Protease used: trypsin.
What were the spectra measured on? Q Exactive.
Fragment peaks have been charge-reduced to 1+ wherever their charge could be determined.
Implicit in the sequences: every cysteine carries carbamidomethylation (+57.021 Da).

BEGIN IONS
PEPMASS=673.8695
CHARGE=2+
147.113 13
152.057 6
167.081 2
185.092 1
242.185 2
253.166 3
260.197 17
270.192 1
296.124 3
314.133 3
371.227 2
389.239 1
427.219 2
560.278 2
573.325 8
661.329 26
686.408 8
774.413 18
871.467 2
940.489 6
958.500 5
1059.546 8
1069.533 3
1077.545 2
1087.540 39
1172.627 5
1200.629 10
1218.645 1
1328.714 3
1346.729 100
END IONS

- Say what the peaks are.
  [(1346.729, "parent"), (1087.540, "b9"), (661.329, "b5"), (774.413, "b6"), (260.197, "y2"), (147.113, "y1"), (1200.629, "b10"), (686.408, "y6"), (1059.546, "a9"), (573.325, "y5"), (940.489, "b8-H2O"), (1172.627, "a10"), (958.500, "b8"), (1069.533, "b9-H2O"), (253.166, "b2-NH3"), (296.124, "internal PSE-H2O"), (314.133, "internal PSE"), (871.467, "b7"), (371.227, "y3-H2O"), (242.185, "y2-H2O"), (1077.545, "y9"), (167.081, "internal PS-H2O"), (427.219, "internal LPSE"), (270.192, "b2"), (185.092, "internal PS"), (389.239, "y3")]

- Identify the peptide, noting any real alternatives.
  1. LREFDLPSELK (high)

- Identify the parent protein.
  Uterine Lumin Expressed/locailized (ule-5, Q9XWT3), residues 73 to 83.

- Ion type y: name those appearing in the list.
  y1, y2, y3, y5, y6 and y9.

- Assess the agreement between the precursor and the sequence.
  We calculate m/z 673.8694, so the error is +0.2 ppm.